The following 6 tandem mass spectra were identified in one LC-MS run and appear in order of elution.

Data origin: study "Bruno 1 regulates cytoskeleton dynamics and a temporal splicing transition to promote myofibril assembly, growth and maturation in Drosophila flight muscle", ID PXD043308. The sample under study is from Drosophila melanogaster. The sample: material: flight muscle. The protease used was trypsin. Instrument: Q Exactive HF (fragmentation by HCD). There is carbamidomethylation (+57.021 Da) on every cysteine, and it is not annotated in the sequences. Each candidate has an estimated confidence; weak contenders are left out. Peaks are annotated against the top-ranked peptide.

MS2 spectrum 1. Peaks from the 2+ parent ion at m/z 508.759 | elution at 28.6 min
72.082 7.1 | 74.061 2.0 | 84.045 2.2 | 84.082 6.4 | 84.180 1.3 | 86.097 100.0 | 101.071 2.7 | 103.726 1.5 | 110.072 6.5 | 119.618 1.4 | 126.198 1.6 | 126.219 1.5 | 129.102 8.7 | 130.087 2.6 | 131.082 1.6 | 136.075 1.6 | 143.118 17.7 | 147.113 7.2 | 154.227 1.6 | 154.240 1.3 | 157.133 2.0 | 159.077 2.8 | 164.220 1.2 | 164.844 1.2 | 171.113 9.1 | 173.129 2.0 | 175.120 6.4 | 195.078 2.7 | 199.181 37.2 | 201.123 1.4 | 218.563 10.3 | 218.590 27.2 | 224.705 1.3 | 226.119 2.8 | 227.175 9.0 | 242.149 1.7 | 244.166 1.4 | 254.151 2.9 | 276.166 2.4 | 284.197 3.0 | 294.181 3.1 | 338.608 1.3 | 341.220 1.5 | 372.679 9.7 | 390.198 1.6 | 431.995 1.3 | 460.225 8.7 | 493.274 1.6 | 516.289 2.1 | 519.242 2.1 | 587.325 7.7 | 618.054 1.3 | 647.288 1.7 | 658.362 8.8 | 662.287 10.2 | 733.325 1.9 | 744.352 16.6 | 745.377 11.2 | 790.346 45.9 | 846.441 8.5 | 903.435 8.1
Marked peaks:
  175.120 y1 +R
  460.225 y4 +NNG
  662.287 y6 +SD
  733.325 y7 +A
  790.346 y8 +G
  903.435 y9 +L
  227.175 b2 +IL
  284.197 b3 +G
  199.181 a2
  131.082 int AS-CO
  143.118 int LG-CO
  159.077 int AS
  171.113 int LG
  242.149 int LGA
  86.097 L/I immonium
Sequence: ILGASDNNGR (very high)
Modifications: none; Share of listed intensity explained: 57%; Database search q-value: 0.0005

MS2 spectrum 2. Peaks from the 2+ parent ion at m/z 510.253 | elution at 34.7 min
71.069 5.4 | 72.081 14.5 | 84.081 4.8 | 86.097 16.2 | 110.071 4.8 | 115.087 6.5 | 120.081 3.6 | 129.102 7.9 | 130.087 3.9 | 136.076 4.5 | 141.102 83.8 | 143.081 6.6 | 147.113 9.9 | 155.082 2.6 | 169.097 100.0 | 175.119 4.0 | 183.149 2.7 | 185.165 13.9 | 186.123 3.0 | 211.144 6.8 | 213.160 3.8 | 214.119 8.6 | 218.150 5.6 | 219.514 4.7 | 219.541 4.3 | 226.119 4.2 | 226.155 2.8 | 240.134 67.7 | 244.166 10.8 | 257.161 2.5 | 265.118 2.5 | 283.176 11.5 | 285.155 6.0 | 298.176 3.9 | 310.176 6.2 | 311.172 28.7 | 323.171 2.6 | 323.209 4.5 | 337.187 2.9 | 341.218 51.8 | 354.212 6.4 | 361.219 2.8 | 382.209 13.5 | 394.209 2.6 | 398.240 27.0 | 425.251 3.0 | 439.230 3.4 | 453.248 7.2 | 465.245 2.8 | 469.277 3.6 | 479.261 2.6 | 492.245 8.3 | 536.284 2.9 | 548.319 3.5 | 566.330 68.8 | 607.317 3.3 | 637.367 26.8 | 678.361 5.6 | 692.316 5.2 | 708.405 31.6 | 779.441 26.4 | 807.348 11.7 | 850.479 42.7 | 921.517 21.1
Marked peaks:
  175.119 y1 +R
  361.219 y3 +VS
  692.316 y6 +SED
  807.348 y7 +D
  213.160 b2 +VL
  310.176 b3-H2O
  185.165 a2
  72.081 V immonium
  86.097 L/I immonium
Sequence: VLDSEDVSR (high)
Modifications: none; Share of listed intensity explained: 9%; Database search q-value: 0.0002

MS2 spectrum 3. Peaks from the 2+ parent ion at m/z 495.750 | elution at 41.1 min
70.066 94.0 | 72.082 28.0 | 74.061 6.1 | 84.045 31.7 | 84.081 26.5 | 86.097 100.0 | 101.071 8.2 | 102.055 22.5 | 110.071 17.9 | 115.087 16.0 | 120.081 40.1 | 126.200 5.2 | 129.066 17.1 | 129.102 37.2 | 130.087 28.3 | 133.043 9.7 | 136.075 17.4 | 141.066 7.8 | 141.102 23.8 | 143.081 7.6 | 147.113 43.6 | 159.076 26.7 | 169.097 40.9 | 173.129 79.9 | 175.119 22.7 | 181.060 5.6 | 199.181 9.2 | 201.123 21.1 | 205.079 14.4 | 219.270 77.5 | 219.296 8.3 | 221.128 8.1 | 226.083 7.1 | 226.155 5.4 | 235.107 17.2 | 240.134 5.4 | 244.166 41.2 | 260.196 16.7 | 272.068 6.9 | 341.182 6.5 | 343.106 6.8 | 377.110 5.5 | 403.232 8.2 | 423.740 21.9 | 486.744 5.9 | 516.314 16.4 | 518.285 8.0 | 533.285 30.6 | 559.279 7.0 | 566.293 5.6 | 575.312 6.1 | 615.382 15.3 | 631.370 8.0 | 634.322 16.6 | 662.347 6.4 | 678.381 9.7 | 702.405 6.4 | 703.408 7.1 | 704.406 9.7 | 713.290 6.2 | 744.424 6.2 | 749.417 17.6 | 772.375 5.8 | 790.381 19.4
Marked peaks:
  147.113 y1 +K
  260.196 y2 +I
  518.285 y4 +EE
  631.370 y5 +L
  702.405 y6 +A
  129.102 y1-H2O
  130.087 y1-NH3
  272.068 b2-NH3
  343.106 b3-NH3
  713.290 b6-H2O
  101.071 a1
  486.744 precursor-H2O++
  84.045 E-H2O immonium
  84.081 K-NH3 immonium
  86.097 L/I immonium
  102.055 E immonium
  133.043 C(cam) immonium
Sequence: QCALEEIK (very high)
Modifications: only the fixed ones; Share of listed intensity explained: 29%; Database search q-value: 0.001

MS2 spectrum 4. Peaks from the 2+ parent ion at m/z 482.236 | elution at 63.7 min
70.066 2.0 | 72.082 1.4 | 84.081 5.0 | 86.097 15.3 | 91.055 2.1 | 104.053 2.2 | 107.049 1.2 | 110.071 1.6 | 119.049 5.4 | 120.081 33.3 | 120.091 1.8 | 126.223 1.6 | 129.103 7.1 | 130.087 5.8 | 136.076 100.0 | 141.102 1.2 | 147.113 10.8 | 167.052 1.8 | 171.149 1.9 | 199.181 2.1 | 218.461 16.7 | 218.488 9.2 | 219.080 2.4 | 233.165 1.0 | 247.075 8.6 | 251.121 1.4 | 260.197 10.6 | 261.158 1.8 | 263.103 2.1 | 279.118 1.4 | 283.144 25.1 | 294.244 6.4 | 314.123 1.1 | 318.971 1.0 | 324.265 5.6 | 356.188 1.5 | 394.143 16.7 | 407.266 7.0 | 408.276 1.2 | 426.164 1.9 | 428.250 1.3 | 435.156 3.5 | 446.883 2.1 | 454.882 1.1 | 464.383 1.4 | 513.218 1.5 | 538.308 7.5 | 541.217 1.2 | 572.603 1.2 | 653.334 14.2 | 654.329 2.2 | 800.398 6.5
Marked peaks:
  147.113 y1 +K
  260.197 y2 +L
  407.266 y3 +F
  538.308 y4 +M
  653.334 y5 +D
  800.398 y6 +F
  426.164 b3 +YFD
  129.103 y1-H2O
  130.087 y1-NH3
  283.144 a2
  219.080 int DM-CO
  233.165 int FL-CO
  247.075 int DM
  251.121 int MF-CO
  261.158 int FL
  263.103 int FD
  279.118 int MF
  394.143 int FDM
  84.081 K-NH3 immonium
  86.097 L/I immonium
  104.053 M immonium
  120.081 F immonium
  136.076 Y immonium
Sequence: YFDMFLK (very high)
Modifications: none; Share of listed intensity explained: 78%; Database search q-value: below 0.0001

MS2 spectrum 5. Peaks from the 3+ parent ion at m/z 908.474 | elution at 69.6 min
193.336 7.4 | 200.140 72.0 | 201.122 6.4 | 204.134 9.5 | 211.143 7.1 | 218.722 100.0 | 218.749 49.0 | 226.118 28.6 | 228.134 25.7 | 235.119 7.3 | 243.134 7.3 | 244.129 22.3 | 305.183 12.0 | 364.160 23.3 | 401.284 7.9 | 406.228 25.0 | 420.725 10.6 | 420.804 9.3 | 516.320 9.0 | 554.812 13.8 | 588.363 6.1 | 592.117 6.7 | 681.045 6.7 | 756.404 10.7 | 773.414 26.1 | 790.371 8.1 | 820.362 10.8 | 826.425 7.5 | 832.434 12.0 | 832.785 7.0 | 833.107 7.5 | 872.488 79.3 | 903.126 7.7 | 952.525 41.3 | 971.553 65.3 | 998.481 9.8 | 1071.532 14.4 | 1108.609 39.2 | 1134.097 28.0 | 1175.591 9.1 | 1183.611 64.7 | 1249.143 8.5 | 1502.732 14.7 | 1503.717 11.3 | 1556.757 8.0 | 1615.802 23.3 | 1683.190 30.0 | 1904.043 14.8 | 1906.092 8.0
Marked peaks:
  401.284 y3 +LIR
  516.320 y4 +D
  773.414 y6 +QE
  872.488 y7 +V
  971.553 y8 +V
  1108.609 y9 +H
  554.812 y9++
  1904.043 y16
  952.525 y16++
  1134.097 y19++ +PEH
  228.134 b2 +NI
  820.362 b7
  1502.732 b13
  1615.802 b14 +L
  200.140 a2
  211.143 int PL
  235.119 int HP
  243.134 int LE
  364.160 int PEH
Sequence: NINDPEHPLTLEELHVVQEDLIR (high)
Modifications: none; Share of listed intensity explained: 50%; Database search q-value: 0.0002

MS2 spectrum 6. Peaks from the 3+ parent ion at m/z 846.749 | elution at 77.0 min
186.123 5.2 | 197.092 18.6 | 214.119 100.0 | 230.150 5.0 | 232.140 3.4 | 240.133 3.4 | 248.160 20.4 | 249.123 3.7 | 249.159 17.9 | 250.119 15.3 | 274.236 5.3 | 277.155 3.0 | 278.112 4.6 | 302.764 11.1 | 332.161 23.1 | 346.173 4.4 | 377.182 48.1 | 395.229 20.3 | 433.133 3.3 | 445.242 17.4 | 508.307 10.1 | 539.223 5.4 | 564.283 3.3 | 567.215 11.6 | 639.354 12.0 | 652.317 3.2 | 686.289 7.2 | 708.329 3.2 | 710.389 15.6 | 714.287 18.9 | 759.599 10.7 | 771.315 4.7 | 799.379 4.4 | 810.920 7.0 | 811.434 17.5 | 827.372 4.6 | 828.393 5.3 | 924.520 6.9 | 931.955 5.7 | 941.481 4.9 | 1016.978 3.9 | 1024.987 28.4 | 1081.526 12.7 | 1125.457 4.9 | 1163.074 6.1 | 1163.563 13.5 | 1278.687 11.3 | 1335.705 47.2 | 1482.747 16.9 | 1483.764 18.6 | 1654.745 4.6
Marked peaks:
  248.160 y2 +TK
  395.229 y3 +F
  508.307 y4 +L
  639.354 y5 +M
  710.389 y6 +A
  811.434 y7 +T
  924.520 y8 +L
  1278.687 y11 +PEQ
  1335.705 y12 +G
  1482.747 y13 +F
  931.955 y16++ +DQH
  1024.987 y18++ +GE
  1081.526 y19++ +L
  1163.074 y20++ +Y
  214.119 b2 +VN
  377.182 b3 +Y
  230.150 y2-H2O
  197.092 b2-NH3
  186.123 a2
  249.123 int FT
  249.159 int YL-CO
  250.119 int NY-CO
  277.155 int YL
  278.112 int NY
Sequence: VNYLGEDQHFGPEQLTAMLFTK (very high)
Modifications: none; Share of listed intensity explained: 68%; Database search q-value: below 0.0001